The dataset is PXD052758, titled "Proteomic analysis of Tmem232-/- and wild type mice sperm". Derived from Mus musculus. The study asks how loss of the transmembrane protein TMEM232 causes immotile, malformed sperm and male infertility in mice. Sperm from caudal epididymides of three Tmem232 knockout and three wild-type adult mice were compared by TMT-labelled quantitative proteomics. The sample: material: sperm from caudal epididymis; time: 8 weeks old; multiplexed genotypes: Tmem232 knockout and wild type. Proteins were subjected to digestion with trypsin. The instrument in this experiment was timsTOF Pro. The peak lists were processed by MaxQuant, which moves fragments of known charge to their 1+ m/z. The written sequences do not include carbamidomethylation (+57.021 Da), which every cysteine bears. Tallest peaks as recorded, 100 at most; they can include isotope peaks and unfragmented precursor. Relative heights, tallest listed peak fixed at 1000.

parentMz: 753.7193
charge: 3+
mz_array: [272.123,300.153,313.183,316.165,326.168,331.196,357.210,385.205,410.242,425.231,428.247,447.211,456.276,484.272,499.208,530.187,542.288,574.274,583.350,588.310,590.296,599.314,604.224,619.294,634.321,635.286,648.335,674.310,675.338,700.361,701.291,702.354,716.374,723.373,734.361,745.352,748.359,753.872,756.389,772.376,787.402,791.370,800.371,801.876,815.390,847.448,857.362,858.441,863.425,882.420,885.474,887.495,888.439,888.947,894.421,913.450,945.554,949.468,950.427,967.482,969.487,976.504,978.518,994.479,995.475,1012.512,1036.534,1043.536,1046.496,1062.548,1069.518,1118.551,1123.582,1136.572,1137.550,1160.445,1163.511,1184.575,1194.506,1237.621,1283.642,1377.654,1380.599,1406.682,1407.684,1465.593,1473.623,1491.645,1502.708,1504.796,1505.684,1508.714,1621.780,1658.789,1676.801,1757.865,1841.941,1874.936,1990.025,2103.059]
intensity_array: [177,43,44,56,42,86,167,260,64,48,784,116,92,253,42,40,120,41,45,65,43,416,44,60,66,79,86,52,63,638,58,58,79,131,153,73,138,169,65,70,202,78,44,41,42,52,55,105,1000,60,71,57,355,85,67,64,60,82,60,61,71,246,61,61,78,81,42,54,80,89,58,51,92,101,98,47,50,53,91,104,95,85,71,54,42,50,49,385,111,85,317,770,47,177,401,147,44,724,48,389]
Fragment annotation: 331.196 [y3+ +PSK] | 428.247 [y4+ +P] | 542.288 [y5+ +N] | 599.314 [y6+ +G] | 700.361 [y7+ +T] | 863.425 [y8+ +Y] | 976.504 [y9+ +L] | 1123.582 [y10+ +F] | 1676.801 [y16+] | 888.439 [y17++ +V] | 1874.936 [y18+ +V] | 2103.059 [y20+ +DI] | 272.123 [b3+ +GVD] | 385.205 [b4+ +I] | 484.272 [b5+ +V] | 583.350 [b6+ +V] | 1136.572 [b12+] | 1283.642 [b13+ +F] | 313.183 [y3-H2O+] | 410.242 [y4-H2O+] | 801.876 [y15-NH3++] | 1658.789 [y16-H2O+] | 1757.865 [y17-H2O+] | 1043.536 [y20-NH3++] | 1118.551 [b12-H2O+] | 357.210 [a4+] | 888.947 [y17++ M+1]
ID: GVDIVVGGHSNTFLYTGNPPSK - 0.99
Mods: none | Chemical formula: C101H155N27O32 | Error: +1.3 ppm | Explained intensity: 52% | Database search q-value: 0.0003